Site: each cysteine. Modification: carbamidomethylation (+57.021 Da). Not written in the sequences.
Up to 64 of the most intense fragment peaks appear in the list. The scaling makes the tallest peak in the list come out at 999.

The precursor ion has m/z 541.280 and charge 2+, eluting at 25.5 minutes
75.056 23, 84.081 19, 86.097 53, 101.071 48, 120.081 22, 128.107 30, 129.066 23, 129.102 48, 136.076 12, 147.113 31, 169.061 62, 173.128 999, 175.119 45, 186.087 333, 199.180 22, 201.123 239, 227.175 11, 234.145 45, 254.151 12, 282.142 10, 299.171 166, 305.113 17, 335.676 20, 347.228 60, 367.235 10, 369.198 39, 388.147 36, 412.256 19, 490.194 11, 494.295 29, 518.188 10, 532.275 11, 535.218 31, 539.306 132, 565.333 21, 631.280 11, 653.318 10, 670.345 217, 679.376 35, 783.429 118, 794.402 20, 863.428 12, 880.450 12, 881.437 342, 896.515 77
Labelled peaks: 173.128 is a(2), 881.437 is y(8), 186.087 is internal NA, 201.123 is b(2), 347.228 is y(3), 86.097 is Imm-L/I, 129.102 is y(1)-H2O, 234.145 is y(2), 388.147 is internal SDNA, 679.376 is y(6), 147.113 is y(1), 494.295 is y(4), 120.081 is Imm-F, 565.333 is y(5), 794.402 is y(7), 84.081 is Imm-K-NH3, 863.428 is y(8)-H2O, 532.275 is precursor-H2O^2+
Matches: {"TVSDNAFLSK": "confident, 99%"}
Calculated monoisotopic mass: 1080.5451 Da
Share of listed intensity explained: 66%
From protein: PurE domain-containing protein (PSYICH_LOCUS7516, A0A9P0GA29)
Position in protein: 86-95
Taxon: Psylliodes chrysocephalus
Observed mass: 1080.545 Da

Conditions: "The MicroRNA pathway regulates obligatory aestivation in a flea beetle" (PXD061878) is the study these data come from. The sample is from Psylliodes chrysocephalus. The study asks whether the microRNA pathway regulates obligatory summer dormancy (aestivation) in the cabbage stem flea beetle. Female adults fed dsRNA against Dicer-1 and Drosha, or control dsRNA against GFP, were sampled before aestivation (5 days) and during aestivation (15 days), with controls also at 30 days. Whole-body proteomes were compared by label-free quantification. Conditions of this sample: material: whole body, adult females (pool of 4). Digestion of the proteins employed trypsin. Mass spectrometer: Q Exactive. Fragmentation method: HCD.